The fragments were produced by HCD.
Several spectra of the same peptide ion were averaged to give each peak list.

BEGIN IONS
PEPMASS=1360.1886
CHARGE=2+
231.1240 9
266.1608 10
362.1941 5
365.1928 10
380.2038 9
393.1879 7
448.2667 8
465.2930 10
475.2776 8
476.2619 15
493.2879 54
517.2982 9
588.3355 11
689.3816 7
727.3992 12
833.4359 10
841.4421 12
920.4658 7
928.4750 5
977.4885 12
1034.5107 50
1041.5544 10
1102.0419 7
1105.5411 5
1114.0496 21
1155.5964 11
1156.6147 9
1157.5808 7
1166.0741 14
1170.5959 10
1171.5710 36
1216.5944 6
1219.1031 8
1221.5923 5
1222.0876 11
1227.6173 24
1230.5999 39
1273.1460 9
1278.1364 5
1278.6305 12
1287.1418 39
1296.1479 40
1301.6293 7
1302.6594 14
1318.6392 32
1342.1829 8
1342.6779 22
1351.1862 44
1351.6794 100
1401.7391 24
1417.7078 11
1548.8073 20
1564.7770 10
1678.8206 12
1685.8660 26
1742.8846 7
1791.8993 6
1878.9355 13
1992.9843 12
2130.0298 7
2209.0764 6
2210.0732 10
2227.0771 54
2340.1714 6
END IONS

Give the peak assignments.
{"y4": 517.2982, "y5": 588.3355, "y6": 689.3816, "y8": 833.4359, "y9": 920.4658, "y10": 977.4885, "y11": 1034.5107, "y12": 1171.5710, "y13": 1318.6392, "y14": 1417.7078, "y15": 1564.7770, "y16": 1678.8206, "y17": 1791.8993, "y18": 1878.9355, "y19": 1992.9843, "y20": 2130.0298, "y21": 2227.0771, "y21²⁺": 1114.0496, "y22": 2340.1714, "y22²⁺": 1170.5959, "y23²⁺": 1227.6173, "y24²⁺": 1296.1479, "b2": 266.1608, "b3": 380.2038, "b4": 493.2879, "b6": 727.3992, "b7": 841.4421, "b8": 928.4750, "b9": 1041.5544, "b10": 1155.5964, "b11": 1302.6594, "b12": 1401.7391, "b13": 1548.8073, "b14": 1685.8660, "b15": 1742.8846, "b21²⁺": 1102.0419, "b22²⁺": 1166.0741, "b23²⁺": 1230.5999, "b24²⁺": 1287.1418, "y21-H2O": 2209.0764, "y21-NH3": 2210.0732, "y21-NH3²⁺": 1105.5411, "y23-NH3²⁺": 1219.1031, "b3-H2O": 362.1941, "b4-H2O": 475.2776, "b4-NH3": 476.2619, "b23-H2O²⁺": 1221.5923, "b23-NH3²⁺": 1222.0876, "b24-H2O²⁺": 1278.1364, "b24-NH3²⁺": 1278.6305, "a4": 465.2930, "precursor-H2O²⁺": 1351.1862, "precursor-NH3²⁺": 1351.6794, "int HNL": 365.1928, "b10 M+1": 1156.6147}

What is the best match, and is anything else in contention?
KHNLPHNSLNFVFHGGSGSTAQEIK
Posterior probability: 0.99

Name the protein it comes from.
Fructose-bisphosphate aldolase class 2 (fbaA, P0AB71), residues 252 to 276.

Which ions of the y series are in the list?
y4, y5, y6, y8, y9, y10, y11, y12, y13, y14, y15, y16, y17, y18, y19, y20, y21, y22, y23 and y24.